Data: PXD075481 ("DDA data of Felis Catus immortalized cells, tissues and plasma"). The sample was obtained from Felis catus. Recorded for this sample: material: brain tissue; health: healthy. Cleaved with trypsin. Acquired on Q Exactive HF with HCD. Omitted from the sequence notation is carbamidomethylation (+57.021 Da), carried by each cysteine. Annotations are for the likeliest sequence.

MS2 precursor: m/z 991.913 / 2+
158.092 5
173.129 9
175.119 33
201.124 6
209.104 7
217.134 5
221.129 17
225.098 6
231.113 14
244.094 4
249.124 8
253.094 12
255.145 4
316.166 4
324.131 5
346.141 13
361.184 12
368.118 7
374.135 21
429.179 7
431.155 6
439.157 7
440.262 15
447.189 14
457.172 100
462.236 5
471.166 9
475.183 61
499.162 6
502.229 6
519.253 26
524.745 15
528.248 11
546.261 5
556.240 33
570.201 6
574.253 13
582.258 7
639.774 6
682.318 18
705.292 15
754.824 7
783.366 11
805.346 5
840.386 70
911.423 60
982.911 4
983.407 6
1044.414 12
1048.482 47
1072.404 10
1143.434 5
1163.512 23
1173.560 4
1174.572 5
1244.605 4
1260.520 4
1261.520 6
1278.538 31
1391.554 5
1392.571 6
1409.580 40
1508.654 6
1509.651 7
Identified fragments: 175.119 y1 | 361.184 y3 | 462.236 y4 | 519.253 y5 | 682.318 y6 | 783.366 y7 | 840.386 y8 | 911.423 y9 | 1048.482 y10 | 524.745 y10²⁺ | 1163.512 y11 | 582.258 y11²⁺ | 1278.538 y12 | 639.774 y12²⁺ | 1409.580 y13 | 1508.654 y14 | 754.824 y14²⁺ | 805.346 y15²⁺ | 374.135 b3 | 475.183 b4 | 574.253 b5 | 705.292 b6 | 1072.404 b9 | 1143.434 b10 | 158.092 y1-NH3 | 502.229 y5-NH3 | 1260.520 y12-H2O | 1261.520 y12-NH3 | 457.172 b4-H2O | 556.240 b5-H2O | 346.141 a3 | 447.189 a4 | 546.261 a5 | 1044.414 a9 | 982.911 prec-H2O²⁺ | 983.407 prec-NH3²⁺ | 173.129 int(TV-CO) | 201.124 int(TV) | 209.104 int(HA) | 221.129 int(FT-CO) | 225.098 int(DH-CO) | 231.113 int(FT-H2O) | 249.124 int(FT) | 253.094 int(DH) | 324.131 int(DHA) | 368.118 int(DDH) | 439.157 int(DDHA) | 499.162 int(MDDH) | 1509.651 y14+i
Proposed sequence: (pyro)-QDFTVMDDHAGTYGTGER (confidence 0.99)
Formula: C83H119N23O32S; Calculated mass: 1981.8112 Da; Intensity explained: 90%; Taxon: Felis catus; Precursor neutral mass: 1981.811 Da; Order not fixed by the main ion series: Q1-F3, G16-E17